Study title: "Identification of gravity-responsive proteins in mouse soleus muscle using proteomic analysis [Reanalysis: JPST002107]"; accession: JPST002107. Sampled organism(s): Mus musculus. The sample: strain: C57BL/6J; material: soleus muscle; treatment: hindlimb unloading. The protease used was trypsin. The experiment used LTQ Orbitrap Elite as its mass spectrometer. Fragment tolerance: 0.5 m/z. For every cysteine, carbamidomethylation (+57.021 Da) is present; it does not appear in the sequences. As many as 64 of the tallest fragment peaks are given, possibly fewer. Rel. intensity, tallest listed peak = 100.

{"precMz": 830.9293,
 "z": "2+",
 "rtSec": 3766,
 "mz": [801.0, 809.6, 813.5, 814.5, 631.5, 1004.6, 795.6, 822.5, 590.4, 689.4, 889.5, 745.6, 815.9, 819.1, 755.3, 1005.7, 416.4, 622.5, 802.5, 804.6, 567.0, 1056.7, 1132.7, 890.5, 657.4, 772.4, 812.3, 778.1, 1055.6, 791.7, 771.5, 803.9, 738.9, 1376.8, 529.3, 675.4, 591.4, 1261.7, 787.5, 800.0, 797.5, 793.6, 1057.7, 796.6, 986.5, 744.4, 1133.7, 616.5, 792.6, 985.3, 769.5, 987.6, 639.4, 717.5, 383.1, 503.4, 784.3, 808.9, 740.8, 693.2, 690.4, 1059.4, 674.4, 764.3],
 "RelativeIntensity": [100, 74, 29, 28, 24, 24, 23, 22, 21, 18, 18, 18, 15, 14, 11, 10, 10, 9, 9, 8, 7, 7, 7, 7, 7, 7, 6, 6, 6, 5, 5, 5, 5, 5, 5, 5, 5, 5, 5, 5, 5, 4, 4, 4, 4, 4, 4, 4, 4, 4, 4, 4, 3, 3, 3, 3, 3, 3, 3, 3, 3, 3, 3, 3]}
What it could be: {"[+43.0058]-QLDEKDSLVSQLSR": 0.85}
Elemental formula: C68H117N21O27
Precursor error: +0.8 ppm
Cleavages seen: 10 of 13
Protein: Myosin-1 (Myh1, Q5SX40)
Location: 1297-1310
Fragment assignments: 503.4 -> y4, 590.4 -> y5, 689.4 -> y6, 802.5 -> y7, 889.5 -> y8, 1004.6 -> y9, 1132.7 -> y10, 567.0 -> y10(2+), 1261.7 -> y11, 631.5 -> y11(2+), 1376.8 -> y12, 745.6 -> y13(2+), 529.3 -> b4, 657.4 -> b5, 772.4 -> b6, 986.5 -> y9-H2O, 622.5 -> y11-H2O(2+), 639.4 -> b5-H2O, 755.3 -> b6-NH3, 744.4 -> a6, 591.4 -> y5 isotope, 690.4 -> y6 isotope, 890.5 -> y8 isotope, 1005.7 -> y9 isotope, 1133.7 -> y10 isotope